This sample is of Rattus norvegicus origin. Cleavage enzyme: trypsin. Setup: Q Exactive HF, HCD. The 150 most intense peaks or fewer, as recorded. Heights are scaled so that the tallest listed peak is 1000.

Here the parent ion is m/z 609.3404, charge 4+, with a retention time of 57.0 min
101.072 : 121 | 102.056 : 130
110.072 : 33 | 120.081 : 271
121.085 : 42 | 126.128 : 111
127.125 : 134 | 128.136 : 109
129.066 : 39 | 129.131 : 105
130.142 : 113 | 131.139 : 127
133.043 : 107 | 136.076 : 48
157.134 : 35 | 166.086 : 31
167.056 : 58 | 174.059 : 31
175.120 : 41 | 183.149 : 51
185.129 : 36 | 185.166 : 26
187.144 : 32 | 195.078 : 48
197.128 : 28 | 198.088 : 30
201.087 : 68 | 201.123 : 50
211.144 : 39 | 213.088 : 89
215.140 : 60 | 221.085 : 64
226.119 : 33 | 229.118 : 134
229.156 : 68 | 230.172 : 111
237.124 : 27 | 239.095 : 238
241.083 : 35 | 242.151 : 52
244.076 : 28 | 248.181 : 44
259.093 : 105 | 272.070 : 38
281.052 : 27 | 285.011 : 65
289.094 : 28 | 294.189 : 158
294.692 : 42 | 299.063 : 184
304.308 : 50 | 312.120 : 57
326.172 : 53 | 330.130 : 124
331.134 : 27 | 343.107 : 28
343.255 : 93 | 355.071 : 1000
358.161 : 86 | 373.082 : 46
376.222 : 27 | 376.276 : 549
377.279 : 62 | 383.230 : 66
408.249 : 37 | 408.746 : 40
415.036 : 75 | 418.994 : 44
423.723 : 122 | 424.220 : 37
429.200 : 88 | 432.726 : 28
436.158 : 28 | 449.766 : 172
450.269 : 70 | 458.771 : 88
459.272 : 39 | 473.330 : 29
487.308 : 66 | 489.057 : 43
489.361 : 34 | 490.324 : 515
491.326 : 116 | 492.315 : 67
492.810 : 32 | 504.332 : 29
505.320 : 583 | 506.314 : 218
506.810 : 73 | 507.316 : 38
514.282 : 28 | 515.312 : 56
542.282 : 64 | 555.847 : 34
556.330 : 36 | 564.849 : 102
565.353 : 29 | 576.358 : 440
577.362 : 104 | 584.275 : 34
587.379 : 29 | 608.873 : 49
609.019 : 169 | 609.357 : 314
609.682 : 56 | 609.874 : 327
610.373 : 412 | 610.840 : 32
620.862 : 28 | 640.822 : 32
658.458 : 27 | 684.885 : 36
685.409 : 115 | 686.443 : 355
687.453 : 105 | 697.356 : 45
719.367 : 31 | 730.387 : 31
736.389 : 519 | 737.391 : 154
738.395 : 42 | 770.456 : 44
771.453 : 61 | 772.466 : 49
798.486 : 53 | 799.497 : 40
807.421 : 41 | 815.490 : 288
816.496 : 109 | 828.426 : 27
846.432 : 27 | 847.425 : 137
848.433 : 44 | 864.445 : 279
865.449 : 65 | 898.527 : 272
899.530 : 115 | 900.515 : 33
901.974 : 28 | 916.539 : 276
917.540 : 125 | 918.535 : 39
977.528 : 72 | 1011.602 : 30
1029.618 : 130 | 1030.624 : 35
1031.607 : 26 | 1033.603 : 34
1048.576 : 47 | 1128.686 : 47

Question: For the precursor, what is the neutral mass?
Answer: 2433.332 Da, the result of (m/z minus 1.00728) times 4.

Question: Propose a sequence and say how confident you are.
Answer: [TMT6plex]-IFPVETLVEEAIQC[Carbamidomethyl]AEK[TMT6plex] 99%

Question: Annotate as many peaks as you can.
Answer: 101.07 Imm-Q, 102.06 Imm-E, 120.08 Imm-F, 121.09 Imm-F isotope, 126.13 reporter, 127.13 reporter, 128.14 reporter, 129.13 reporter, 130.14 reporter, 131.14 reporter, 133.04 Imm-C(cam), 157.13 int. AI-CO, 185.13 int. AI, 187.14 int. TL-CO, 197.13 int. PV, 201.09 int. EA, 201.12 int. VE-CO, 215.14 int. TL, 229.12 int. VE, 230.17 intact tag, 241.08 int. EE-H2O, 242.15 int. IQ, 259.09 int. EE, 312.12 int. EEA-H2O, 326.17 int. PVE, 330.13 int. EEA, 331.13 int. EEA isotope, 343.26 b1, 358.16 int. VEE, 376.28 y1, 377.28 y1 isotope, 423.72 y5-H2O 2+, 424.22 y5-NH3 2+, 429.20 int. VEEA, 432.73 y5 2+, 487.31 y2-H2O, 490.32 b2, 491.33 b2 isotope, 505.32 y2, 576.36 y3, 577.36 y3 isotope, 587.38 b3, 686.44 b4, 719.37 y4-NH3, 736.39 y4, 737.39 y4 isotope, 738.40 y4 2nd isotope, 815.49 b5, 816.50 b5 isotope, 846.43 y5-H2O, 847.43 y5-NH3, 848.43 y5-NH3 isotope, 864.45 y5, 865.45 y5 isotope, 898.53 b6-H2O, 899.53 b6-H2O isotope, 916.54 b6, 917.54 b6 isotope, 977.53 y6, 1011.60 b7-H2O, 1029.62 b7, 1030.62 b7 isotope, 1048.58 y7, 1128.69 b8

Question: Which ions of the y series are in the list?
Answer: y1, y2, y3, y4, y5, y6 and y7.